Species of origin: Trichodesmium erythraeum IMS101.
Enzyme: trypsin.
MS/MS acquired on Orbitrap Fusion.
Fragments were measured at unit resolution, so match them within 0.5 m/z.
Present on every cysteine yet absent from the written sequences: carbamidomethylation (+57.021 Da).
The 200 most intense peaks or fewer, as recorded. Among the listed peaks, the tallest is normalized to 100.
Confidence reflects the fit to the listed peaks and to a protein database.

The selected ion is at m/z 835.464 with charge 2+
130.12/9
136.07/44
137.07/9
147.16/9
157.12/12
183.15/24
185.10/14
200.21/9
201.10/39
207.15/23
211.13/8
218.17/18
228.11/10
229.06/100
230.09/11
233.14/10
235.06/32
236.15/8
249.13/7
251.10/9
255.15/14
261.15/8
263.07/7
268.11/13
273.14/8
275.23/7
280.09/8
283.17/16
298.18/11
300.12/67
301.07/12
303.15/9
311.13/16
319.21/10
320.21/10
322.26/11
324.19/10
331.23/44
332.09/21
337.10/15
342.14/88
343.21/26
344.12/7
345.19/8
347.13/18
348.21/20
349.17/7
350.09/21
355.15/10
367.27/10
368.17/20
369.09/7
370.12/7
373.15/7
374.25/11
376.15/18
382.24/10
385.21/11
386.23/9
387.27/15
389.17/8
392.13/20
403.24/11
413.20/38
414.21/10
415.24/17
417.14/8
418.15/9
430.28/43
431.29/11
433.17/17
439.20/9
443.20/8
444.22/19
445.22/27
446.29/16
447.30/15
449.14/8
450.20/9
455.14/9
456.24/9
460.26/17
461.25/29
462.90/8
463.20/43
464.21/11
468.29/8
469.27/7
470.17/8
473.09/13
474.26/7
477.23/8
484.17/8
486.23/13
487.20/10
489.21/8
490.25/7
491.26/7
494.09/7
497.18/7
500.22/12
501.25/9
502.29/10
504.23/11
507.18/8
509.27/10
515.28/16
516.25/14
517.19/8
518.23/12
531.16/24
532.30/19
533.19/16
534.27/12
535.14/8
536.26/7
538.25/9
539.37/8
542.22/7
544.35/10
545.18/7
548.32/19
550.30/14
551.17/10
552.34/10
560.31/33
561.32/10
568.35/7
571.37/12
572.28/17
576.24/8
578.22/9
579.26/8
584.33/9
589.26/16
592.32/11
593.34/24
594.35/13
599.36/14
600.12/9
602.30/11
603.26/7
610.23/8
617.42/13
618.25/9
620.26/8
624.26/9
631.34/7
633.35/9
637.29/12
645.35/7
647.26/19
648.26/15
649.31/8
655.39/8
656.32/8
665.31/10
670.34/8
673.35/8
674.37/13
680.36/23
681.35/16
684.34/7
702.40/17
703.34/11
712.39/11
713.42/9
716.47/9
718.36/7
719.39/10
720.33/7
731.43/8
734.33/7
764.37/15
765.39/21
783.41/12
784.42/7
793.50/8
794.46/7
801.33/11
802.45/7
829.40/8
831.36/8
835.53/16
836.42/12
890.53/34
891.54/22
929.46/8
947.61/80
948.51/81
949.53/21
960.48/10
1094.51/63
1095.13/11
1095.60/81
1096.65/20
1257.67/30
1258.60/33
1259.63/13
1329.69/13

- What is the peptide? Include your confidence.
  LDLAYFGPLSYVLAK [99%]

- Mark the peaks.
  147.16 -> y1 | 218.17 -> y2 | 331.23 -> y3 | 430.28 -> y4 | 593.34 -> y5 | 680.36 -> y6 | 793.50 -> y7 | 890.53 -> y8 | 947.61 -> y9 | 1094.51 -> y10 | 1257.67 -> y11 | 229.06 -> b2 | 342.14 -> b3 | 413.20 -> b4 | 576.24 -> b5 | 929.46 -> y9-H2O | 211.13 -> b2-H2O | 324.19 -> b3-H2O | 201.10 -> a2 | 385.21 -> a4 | 548.32 -> a5 | 136.07 -> imm. Y | 414.21 -> b4 isotope | 431.29 -> y4 isotope | 891.54 -> y8 isotope

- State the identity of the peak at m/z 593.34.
  Peak at m/z 593.34, assigned y5: the last 5 residues (YVLAK), charge 1+.

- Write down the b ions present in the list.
  b2, b3, b4 and b5.

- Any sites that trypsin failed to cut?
  Missed sites: 0.